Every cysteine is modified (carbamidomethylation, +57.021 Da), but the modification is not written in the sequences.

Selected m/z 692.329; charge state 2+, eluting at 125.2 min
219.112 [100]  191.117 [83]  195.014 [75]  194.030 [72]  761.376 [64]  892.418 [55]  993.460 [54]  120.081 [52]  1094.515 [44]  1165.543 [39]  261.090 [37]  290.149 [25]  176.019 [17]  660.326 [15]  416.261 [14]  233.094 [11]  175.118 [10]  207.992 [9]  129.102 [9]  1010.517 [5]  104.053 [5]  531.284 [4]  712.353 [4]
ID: AFATTMTEDLQR [near certain, 99%]
Mods: none | Theoretical neutral mass: 1382.6500 Da | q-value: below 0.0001 | Protein's organism: Pseudomonas putida | Neutral mass: 1382.643 Da
Assigned peaks:
- 104.053: immonium M
- 120.081: immonium F
- 175.118: y_1+
- 191.117: a_2+
- 219.112: b_2+
- 233.094: internal TM
- 290.149: b_3+
- 416.261: y_3+
- 531.284: y_4+
- 660.326: y_5+
- 761.376: y_6+
- 892.418: y_7+
- 993.460: y_8+
- 1094.515: y_9+
- 1165.543: y_10+

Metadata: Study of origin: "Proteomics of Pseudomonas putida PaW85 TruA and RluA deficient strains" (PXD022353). The sample was obtained from Pseudomonas putida KT2440. The sample: strain: PaW85 (KT2440 isogenic); material: whole cells; genotype: rluA deletion; medium: M9 glucose + casamino acids; time: mid-log phase. Digestion protease: trypsin. The experiment used LTQ Orbitrap XL as its mass spectrometer.